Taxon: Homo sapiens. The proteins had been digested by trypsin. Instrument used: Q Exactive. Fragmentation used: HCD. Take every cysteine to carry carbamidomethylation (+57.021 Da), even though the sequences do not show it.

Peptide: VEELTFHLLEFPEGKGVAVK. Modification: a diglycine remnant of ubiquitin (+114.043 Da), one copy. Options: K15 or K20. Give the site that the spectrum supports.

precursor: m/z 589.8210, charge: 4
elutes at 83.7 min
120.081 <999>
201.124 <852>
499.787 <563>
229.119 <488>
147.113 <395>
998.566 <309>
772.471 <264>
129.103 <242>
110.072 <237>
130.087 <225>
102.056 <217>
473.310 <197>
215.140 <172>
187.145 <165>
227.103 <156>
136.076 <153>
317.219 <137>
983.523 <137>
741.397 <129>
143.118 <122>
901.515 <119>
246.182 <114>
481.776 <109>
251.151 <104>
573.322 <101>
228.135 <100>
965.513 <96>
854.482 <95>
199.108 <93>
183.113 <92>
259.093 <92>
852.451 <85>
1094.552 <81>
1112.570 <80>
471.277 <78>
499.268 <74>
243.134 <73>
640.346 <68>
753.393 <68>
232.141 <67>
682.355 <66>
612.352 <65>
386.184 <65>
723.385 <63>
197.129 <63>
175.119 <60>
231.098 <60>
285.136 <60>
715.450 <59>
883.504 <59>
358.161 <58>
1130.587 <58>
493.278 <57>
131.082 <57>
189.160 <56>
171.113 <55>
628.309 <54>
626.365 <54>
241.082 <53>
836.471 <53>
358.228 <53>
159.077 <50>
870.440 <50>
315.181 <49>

The modified residue is K15: VEELTFHLLEFPEGK(+114.04)GVAVK. The observation of y1 at 147.113, y3 at 317.219 and y5 at 473.310 is consistent with K15 and inconsistent with K20.

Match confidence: confident, 99%
Fragment annotation:
147.113	y1 +K
246.182	y2 +V
317.219	y3 +A
473.310	y5 +GV
715.450	y6 +K(+114.04)
358.228	y6++
772.471	y7 +G
901.515	y8 +E
998.566	y9 +P
499.787	y9++
573.322	y10++ +F
229.119	b2 +VE
358.161	b3 +E
129.103	y1-H2O
130.087	y1-NH3
883.504	y8-H2O
201.124	a2
143.118	int. VA-CO
171.113	int. VA
187.145	int. LT-CO
197.129	int. LT-H2O
199.108	int. PE-CO
215.140	int. LT
227.103	int. PE
228.135	int. GVA
231.098	int. EE-CO
241.082	int. EE-H2O
243.134	int. EL
251.151	int. HL
259.093	int. EE
285.136	int. FH
386.184	int. TFH
493.278	int. HLLE
499.268	int. LTFH
682.355	int. PEGK(+114.04)GV
102.056	imm. E
110.072	imm. H
120.081	imm. F